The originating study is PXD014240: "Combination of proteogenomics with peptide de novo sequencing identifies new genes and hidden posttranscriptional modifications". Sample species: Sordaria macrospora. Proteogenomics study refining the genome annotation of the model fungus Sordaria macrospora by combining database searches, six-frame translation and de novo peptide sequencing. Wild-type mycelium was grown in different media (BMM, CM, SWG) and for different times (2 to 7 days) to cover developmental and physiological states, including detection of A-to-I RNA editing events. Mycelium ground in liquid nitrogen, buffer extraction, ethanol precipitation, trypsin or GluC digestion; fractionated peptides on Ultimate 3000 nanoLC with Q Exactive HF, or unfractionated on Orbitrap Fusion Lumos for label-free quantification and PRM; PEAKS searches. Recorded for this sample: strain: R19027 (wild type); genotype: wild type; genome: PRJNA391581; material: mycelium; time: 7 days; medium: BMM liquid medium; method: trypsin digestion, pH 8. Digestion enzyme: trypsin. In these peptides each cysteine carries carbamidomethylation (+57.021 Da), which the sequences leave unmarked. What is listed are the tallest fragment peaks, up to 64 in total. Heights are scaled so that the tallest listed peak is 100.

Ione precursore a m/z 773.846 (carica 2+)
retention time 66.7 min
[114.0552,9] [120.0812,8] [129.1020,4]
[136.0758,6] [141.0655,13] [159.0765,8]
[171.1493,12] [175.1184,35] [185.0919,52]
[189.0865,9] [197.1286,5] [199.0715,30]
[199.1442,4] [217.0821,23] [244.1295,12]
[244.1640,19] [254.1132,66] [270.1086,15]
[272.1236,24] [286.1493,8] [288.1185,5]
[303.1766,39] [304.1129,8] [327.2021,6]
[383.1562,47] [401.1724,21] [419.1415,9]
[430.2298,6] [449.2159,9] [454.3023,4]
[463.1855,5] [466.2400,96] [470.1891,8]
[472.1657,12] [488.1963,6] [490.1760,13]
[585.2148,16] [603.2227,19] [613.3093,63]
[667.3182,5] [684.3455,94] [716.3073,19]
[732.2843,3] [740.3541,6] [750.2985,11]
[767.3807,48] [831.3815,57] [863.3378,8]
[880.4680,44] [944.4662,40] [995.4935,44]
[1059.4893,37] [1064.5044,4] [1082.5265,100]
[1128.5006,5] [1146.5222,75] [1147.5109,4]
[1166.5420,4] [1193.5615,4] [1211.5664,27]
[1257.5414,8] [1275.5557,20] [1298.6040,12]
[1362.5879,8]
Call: [Acetyl]-AASESDLM[Oxidation]AFYQR (confident, 99%)
Calculated monoisotopic mass: 1545.6770 Da; Intensity explained: 90%; Bond coverage: 12 of 12; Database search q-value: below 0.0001; Protein match: C3H1-type domain-containing protein (SMACR_07226, A0A8S8ZRD7); Precursor neutral mass: 1545.677 Da
Ions assigned: y9-CH4SO at 1082.5265, y3 at 466.2400, y5 at 684.3455, y9 at 1146.5222, b3-H2O at 254.1132, y4 at 613.3093, y6 at 831.3815, b2 at 185.0919, y6-CH4SO at 767.3807, b4-H2O at 383.1562, y8-CH4SO at 995.4935, y7-CH4SO at 880.4680, y7 at 944.4662, y2 at 303.1766, y8 at 1059.4893, y1 at 175.1184, int(SE-H2O) at 199.0715, y10-CH4SO at 1211.5664, b3 at 272.1236, int(SE) at 217.0821, y10 at 1275.5557, b6 at 603.2227, b7 at 716.3073, b6-H2O at 585.2148, int(ASE-H2O) at 270.1086, int(AS-H2O) at 141.0655, y11-CH4SO at 1298.6040, a3 at 244.1295, int(SESD) at 419.1415, int(SE-CO) at 189.0865, b1 at 114.0552, y3-NH3 at 449.2159, y2-NH3 at 286.1493, int(SES) at 304.1129, b8 at 863.3378, Imm-F at 120.0812, y10-H2O at 1257.5414, y11 at 1362.5879, int(AS) at 159.0765, b5-H2O at 470.1891, Imm-Y at 136.0758, b5 at 488.1963, int(ASE) at 288.1185, y9-H2O at 1128.5006, y5-NH3 at 667.3182, int(SDLM[Oxidation]) at 463.1855